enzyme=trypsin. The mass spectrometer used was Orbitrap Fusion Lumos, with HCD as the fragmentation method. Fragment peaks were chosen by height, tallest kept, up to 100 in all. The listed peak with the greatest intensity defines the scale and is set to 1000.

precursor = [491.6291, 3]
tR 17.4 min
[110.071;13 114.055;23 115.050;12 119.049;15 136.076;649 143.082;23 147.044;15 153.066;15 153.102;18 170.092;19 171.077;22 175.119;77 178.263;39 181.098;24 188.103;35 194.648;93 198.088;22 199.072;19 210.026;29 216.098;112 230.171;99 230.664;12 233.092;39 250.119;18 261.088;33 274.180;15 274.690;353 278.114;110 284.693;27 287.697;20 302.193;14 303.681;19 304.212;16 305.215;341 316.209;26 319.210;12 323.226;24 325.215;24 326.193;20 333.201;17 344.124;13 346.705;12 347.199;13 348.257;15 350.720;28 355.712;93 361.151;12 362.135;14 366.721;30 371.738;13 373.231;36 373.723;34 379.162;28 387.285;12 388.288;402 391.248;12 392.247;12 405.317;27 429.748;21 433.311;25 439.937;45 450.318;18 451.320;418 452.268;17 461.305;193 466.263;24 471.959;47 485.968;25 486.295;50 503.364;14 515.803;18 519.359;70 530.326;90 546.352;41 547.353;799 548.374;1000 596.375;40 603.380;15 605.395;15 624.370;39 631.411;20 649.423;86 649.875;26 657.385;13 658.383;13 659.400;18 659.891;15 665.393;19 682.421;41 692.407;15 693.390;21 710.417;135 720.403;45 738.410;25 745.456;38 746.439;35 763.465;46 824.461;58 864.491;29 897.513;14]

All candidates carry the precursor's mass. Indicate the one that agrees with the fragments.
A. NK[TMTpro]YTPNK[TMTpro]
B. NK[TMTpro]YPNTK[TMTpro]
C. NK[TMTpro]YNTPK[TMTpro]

C
Tally of matched b and y ions: 6 for A, 6 for B and 11 for C.

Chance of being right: 90%
Fragment ions:
451.320 → y1
548.374 → y2
274.690 → y2++
649.423 → y3
325.215 → y3++
763.465 → y4
547.353 → b2
274.180 → b2++
710.417 → b3
355.712 → b3++
824.461 → b4
433.311 → y1-H2O
631.411 → y3-H2O
316.209 → y3-H2O++
745.456 → y4-H2O
746.439 → y4-NH3
373.231 → y4-H2O++
373.723 → y4-NH3++
530.326 → b2-NH3
692.407 → b3-H2O
693.390 → b3-NH3
346.705 → b3-H2O++
347.199 → b3-NH3++
519.359 → a2
682.421 → a3
188.103 → internal NT-CO
198.088 → internal NT-H2O
216.098 → internal NT
250.119 → internal YN-CO
278.114 → internal YN
361.151 → internal YNT-H2O
379.162 → internal YNT
596.375 → internal K[TMTpro]Y
136.076 → Y immonium
305.215 → cleaved tag